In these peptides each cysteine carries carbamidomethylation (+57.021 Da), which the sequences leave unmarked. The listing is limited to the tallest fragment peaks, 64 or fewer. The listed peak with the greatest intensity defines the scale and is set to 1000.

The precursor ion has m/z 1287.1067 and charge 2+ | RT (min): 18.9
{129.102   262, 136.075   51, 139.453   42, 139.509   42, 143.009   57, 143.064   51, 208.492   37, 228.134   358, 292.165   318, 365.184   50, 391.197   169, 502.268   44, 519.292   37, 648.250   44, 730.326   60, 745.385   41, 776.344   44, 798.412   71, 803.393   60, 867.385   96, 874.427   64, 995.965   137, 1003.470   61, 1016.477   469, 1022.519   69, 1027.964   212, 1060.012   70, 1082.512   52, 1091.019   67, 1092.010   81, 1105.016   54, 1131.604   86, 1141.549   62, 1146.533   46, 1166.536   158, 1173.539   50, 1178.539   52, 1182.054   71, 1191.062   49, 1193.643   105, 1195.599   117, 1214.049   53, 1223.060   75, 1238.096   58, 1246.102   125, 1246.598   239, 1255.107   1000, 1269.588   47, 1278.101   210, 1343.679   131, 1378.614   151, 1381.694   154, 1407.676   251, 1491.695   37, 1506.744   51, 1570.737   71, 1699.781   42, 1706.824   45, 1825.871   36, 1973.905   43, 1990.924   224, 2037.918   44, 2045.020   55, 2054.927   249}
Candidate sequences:
1. LNYKPEEEYPDLSKHNNHM[Oxidation]AK (high)
Modifications: oxidation on M19
Molecular formula: C112H169N31O37S
Share of listed intensity explained: 72%
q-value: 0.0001
Organism: Homo sapiens
Residues the ladder does not order: L1-N2, P5-E6, P10-D11, S13-K14, N16-H18
Interpreted peaks: 1255.11 is p-CH4SO^2; 228.13 is b2; 292.17 is internal YK; 129.10 is y1-H2O; 1407.68 is y12; 2054.93 is y17; 1990.92 is y17-CH4SO; 1027.96 is y17^2; 1278.10 is p-H2O^2; 391.20 is b3; 1166.54 is b9; 1378.61 is b11; 995.97 is y17-CH4SO^2; 1343.68 is y12-CH4SO; 1195.60 is y10; 867.39 is y7; 1131.60 is y10-CH4SO; 1092.01 is y18^2; 1570.74 is y13; 1060.01 is y18-CH4SO^2; 874.43 is b7; 1141.55 is y19-CH4SO^2; 1003.47 is b8; 730.33 is y6; 803.39 is y7-CH4SO; 1105.02 is b18^2; 1214.05 is b20^2; 1178.54 is b19^2; 1082.51 is y9; 136.08 is immonium Y; 1506.74 is y13-CH4SO; 1173.54 is y19^2; 365.18 is y3; 1706.82 is b14; 648.25 is internal PEEEY; 502.27 is b4-NH3; 1699.78 is y14; 745.39 is b6; 519.29 is b4; 1491.70 is b12; 1825.87 is b15-H2O

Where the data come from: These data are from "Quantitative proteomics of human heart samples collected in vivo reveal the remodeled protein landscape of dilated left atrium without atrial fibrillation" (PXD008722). The sample is from Homo sapiens. Recorded for this sample: material: right atrium biopsy; clinical group: mitral valve regurgitation; fraction: 8. Digestion was done with trypsin. Tandem mass spectra were obtained on Q Exactive by means of HCD fragmentation.